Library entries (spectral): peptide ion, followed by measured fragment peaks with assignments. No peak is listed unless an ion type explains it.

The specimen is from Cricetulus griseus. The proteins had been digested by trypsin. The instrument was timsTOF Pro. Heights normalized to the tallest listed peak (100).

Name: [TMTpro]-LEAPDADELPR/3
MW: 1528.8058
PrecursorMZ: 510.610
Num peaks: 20
102.056 15 immonium E
175.120 32 y1
272.172 9 y2
302.099 7 int DAD
305.215 12 tag ion
385.258 16 y3
390.308 29 a1
399.151 9 int PDAD
418.299 45 b1
496.285 5 y4-18
514.296 37 y4
519.347 21 a2
547.341 100 b2
590.383 21 a3
611.313 5 y5-18
618.377 23 b3
629.326 31 y5
700.363 32 y6
798.365 6 y7-17
815.385 55 y7
Conf.: 0.99

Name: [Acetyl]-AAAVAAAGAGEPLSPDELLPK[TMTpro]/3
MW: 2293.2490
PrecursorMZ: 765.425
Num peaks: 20
102.056 2 immonium E
157.098 16 a2
183.148 22 int PL-28
185.093 79 b2
211.144 4 int PL
213.087 7 int PD
227.104 7 int EP
256.128 11 b3
355.196 20 b4
426.234 22 b5
451.318 5 y1
497.272 20 b6
548.373 100 y2
568.303 9 b7
625.324 9 b8
639.293 6 int PLSPDE
661.457 16 y3
696.372 4 b9
753.387 8 b10
1115.663 6 y7
Conf.: 0.99